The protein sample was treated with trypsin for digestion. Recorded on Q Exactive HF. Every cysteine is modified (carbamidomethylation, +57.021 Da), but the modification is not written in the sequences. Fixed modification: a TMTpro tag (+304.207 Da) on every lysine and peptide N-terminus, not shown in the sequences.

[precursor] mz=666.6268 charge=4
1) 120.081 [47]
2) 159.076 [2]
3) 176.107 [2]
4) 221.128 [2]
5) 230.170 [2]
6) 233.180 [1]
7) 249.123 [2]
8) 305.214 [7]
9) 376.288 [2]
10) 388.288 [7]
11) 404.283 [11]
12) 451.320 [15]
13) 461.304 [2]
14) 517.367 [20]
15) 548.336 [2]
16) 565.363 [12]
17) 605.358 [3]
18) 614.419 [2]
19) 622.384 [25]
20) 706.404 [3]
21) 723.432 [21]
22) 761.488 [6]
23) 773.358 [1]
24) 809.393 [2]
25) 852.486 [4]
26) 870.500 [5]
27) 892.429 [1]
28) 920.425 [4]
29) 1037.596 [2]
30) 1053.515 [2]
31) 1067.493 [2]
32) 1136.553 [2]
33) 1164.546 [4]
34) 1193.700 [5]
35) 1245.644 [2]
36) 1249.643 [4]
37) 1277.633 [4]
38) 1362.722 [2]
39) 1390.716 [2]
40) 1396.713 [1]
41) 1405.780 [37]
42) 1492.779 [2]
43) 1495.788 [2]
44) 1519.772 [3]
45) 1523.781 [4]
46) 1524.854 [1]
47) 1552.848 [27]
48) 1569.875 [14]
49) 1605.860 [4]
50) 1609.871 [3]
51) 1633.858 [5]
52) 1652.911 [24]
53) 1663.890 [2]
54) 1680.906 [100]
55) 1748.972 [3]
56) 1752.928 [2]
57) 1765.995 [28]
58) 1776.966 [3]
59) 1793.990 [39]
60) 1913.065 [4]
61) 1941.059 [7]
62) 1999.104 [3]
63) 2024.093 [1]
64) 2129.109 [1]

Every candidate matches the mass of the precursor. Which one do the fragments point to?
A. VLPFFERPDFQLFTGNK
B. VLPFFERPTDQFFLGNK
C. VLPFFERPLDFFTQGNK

It's A: VLPFFERPDFQLFTGNK. Totals of matched b and y ions: 16 for A, 9 for B and 9 for C.

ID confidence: 0.99
Interpreted peaks:
  120.081 Imm-F
  159.076 int(TG)
  221.128 int(FT-CO)
  249.123 int(FT)
  305.214 intact tag
  376.288 a(1)
  404.283 b(1)
  451.320 y(1)
  517.367 b(2)
  548.336 y(2)-NH3
  565.363 y(2)
  605.358 y(3)-NH3
  614.419 b(3)
  622.384 y(3)
  706.404 y(4)-NH3
  723.432 y(4)
  761.488 b(4)
  852.486 y(5)-H2O
  870.500 y(5)
  1037.596 b(6)
  1193.700 b(7)
  1405.780 b(9)
  1524.854 a(10)
  1552.848 b(10)
  1609.871 y(11)-NH3
  1652.911 a(11)
  1663.890 b(11)-NH3
  1680.906 b(11)
  1765.995 a(12)
  1776.966 b(12)-NH3
  1793.990 b(12)
  1913.065 a(13)
  1941.059 b(13)
  2024.093 b(14)-H2O
  2129.109 y(15)-H2O